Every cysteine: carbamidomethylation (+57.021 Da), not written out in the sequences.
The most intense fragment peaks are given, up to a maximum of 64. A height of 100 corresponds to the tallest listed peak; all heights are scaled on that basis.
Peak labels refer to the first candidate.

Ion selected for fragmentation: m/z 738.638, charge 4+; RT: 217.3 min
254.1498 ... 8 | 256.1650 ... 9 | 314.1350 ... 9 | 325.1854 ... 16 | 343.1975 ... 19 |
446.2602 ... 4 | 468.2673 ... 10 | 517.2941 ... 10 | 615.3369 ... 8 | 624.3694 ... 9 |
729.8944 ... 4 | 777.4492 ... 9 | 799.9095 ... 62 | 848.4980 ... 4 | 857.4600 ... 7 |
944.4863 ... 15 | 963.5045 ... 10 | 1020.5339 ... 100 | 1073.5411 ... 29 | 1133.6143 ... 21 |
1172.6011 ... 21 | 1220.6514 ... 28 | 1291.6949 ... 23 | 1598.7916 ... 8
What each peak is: y14^2 (799.9095), y9 (1073.5411), y10 (1172.6011), y8 (944.4863), y4 (468.2673), internal-PDT (314.1350), b6 (624.3694), y14 (1598.7916), y5 (615.3369), b5-H2O^2 (254.1498), y7 (857.4600)
Ranked matches:
1) ADKPLVSLNCAALPDTLVESELFGHVR (90%)
PTMs: only the fixed ones
Calculated monoisotopic mass: 2950.5222 Da
Share of listed intensity explained: 42%
Cleavages seen: 8 of 26
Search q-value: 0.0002
Protein: DNA-binding transcriptional dual regulator (NO) (norR, Q88PP1)
Protein positions: 241-267
Organism: Pseudomonas putida
Probably mixed in: ALASLGDAFLAGIEK, 2+, precursor 738.41. Ions: b3 (256.1650), b4 (343.1975), y4 (446.2602), y5 (517.2941), y7 (777.4492), y10 (1020.5339), y11 (1133.6143), y12 (1220.6514)

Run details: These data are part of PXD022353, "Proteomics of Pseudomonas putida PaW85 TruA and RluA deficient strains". This one is from Pseudomonas putida KT2440. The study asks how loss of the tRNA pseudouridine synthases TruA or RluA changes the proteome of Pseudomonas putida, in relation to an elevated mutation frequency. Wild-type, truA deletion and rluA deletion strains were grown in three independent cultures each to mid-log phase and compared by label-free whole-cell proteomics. Sample conditions: strain: PaW85 (KT2440 isogenic); material: whole cells; genotype: wild type; medium: M9 glucose + casamino acids; time: mid-log phase. The protein sample was treated with trypsin for digestion. Mass spectrometer: LTQ Orbitrap XL.